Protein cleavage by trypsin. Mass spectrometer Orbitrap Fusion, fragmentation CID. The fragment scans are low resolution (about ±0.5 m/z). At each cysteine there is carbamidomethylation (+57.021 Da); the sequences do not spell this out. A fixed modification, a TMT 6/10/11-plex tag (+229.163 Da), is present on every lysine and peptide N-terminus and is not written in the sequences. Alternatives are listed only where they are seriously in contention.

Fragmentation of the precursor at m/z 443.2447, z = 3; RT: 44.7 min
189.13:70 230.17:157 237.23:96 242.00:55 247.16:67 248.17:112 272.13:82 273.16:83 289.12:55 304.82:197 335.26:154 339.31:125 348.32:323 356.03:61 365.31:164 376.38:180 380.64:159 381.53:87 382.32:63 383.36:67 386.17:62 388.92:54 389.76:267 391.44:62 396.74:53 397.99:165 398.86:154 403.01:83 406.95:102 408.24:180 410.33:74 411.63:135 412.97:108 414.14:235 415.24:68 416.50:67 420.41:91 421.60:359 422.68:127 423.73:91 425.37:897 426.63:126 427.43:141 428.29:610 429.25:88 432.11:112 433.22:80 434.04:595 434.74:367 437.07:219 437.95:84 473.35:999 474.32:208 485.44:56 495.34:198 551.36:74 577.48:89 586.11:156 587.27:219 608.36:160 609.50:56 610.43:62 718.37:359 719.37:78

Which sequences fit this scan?
ENNMHPK
Match probability: 98%

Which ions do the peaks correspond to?
376.38 y1; 428.29 y5²⁺ or b5²⁺; 473.35 y2 or b2; 485.44 y6²⁺; 587.27 b3; 610.43 y3; 718.37 b4; 719.37 b4 iso1

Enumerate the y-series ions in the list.
y1, y3 and y6.

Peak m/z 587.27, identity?
It is b3 at m/z 587.27: the first 3 residues (ENN), charge 1+.